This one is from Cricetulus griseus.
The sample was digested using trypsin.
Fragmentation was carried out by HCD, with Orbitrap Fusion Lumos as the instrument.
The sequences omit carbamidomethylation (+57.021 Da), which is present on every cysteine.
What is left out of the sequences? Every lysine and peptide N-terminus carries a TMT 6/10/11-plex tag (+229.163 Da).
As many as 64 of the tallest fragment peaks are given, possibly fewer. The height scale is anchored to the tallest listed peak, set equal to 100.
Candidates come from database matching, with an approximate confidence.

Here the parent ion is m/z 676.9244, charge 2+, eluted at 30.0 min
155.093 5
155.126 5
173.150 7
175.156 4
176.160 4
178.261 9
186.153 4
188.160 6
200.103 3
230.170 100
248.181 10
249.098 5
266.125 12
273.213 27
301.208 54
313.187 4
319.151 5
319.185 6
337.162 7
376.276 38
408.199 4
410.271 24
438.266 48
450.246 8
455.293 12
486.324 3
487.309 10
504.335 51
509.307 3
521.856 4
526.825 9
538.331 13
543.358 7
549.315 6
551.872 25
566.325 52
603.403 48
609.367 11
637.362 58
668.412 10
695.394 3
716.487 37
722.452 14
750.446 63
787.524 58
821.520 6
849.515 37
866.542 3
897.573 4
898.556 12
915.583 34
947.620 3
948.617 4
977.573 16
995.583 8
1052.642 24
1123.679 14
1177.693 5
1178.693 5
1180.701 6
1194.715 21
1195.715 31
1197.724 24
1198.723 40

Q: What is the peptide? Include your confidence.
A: AHQALVQK
How sure: very strong, 99%

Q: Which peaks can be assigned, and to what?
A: intact tag = 230.170, b5 = 750.446, y5 = 787.524, b4 = 637.362, b1 = 301.208, b3 = 566.325, y2 = 504.335, y3 = 603.403, b2 = 438.266, y1 = 376.276, b6 = 849.515, y4 = 716.487, y6 = 915.583, a1 = 273.213, y7 = 1052.642, a2 = 410.271, b7 = 977.573, a5 = 722.452, a3 = 538.331, int. HQ = 266.125, y6-NH3 = 898.556, a4 = 609.367, p-NH3^2 = 668.412, y2-NH3 = 487.309, y7^2 = 526.825, int. HQAL = 450.246, int. HQA = 337.162, b4^2 = 319.185, a6 = 821.520, int. QAL = 313.187, y2-H2O = 486.324, int. QA = 200.103

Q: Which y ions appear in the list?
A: y1, y2, y3, y4, y5, y6 and y7.

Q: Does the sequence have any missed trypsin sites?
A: There are none.

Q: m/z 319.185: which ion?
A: The identity of the m/z 319.185 peak is b4^2: the first 4 residues (AHQA), charge 2+.